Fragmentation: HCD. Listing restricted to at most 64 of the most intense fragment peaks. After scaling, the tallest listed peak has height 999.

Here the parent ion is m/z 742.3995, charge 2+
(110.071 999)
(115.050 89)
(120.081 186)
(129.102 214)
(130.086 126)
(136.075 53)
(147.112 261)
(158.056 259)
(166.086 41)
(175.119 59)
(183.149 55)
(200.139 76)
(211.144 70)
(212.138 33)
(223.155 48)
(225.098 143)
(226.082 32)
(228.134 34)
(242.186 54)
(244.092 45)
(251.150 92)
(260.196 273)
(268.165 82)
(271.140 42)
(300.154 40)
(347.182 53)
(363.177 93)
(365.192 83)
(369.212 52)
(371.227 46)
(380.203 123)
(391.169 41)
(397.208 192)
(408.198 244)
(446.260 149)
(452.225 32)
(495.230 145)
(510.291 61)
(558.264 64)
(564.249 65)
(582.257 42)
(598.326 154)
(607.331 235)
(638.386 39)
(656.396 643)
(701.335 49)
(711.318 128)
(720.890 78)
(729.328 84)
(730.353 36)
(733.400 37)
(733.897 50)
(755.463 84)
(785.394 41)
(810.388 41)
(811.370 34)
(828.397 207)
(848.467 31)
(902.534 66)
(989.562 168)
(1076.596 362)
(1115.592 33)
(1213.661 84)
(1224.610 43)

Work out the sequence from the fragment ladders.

The neutral mass is 1482.784 Da for the 2+ precursor at m/z 742.3995.

The y ladder begins at 19.018 (water plus a proton) and is read from the C-terminus:
y1 147.112: +128.094 = K
y2 260.196: +113.084 = L/I
y 446.260: +186.064 = a gap, perhaps W, or A + D, or E + G
y 656.396: +210.136 = a gap, perhaps L/I + P
y 755.463: +99.067 = V
y 902.534: +147.071 = F
y 989.562: +87.028 = S
y 1076.596: +87.034 = S
y 1213.661: +137.065 = H
Spacing between the final y ion and MH+: 270.13 = a gap, perhaps N + R

b series, read from the N-terminus, starting from a proton (1.007):
b1 158.056: +157.049 = N with the terminal +43.01
b2 271.140: +113.084 = L/I
b3 408.198: +137.058 = H
b4 495.230: +87.032 = S
b5 582.257: +87.027 = S
b6 729.328: +147.071 = F
b7 828.397: +99.069 = V

Together the steps give [Carbamyl]-NLHSSFV[210.136][186.064]LK, with each open stretch written as its mass. L stands for leucine or isoleucine, which have the same mass.

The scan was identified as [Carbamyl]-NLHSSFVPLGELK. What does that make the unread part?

The gap of 210.136 is PL, calculated 210.137.
The gap of 186.064 is GE, calculated 186.064.
Whole peptide: calculated 1482.783 Da, measured 1482.784.

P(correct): 99%
Fragment assignments: 110.071 [imm H], 120.081 [imm F], 129.102 [y(1)-H2O], 130.086 [y(1)-NH3], 147.112 [y(1)], 158.056 [b(1)], 183.149 [internal PL-CO], 211.144 [internal PL], 223.155 [internal LH-CO], 225.098 [internal HS], 242.186 [y(2)-H2O], 251.150 [internal LH], 260.196 [y(2)], 268.165 [internal PLG], 271.140 [b(2)], 300.154 [internal LGE], 371.227 [y(3)-H2O], 380.203 [a(3)], 391.169 [b(3)-NH3], 397.208 [internal PLGE], 408.198 [b(3)], 446.260 [y(4)], 495.230 [b(4)], 510.291 [internal PLGEL], 564.249 [b(5)-H2O], 582.257 [b(5)], 598.326 [y(11)-H2O++], 607.331 [y(11)++], 638.386 [y(6)-H2O], 656.396 [y(6)], 701.335 [a(6)], 711.318 [b(6)-H2O], 729.328 [b(6)], 755.463 [y(7)], 810.388 [b(7)-H2O], 811.370 [b(7)-NH3], 828.397 [b(7)], 902.534 [y(8)], 989.562 [y(9)], 1076.596 [y(10)], 1213.661 [y(11)]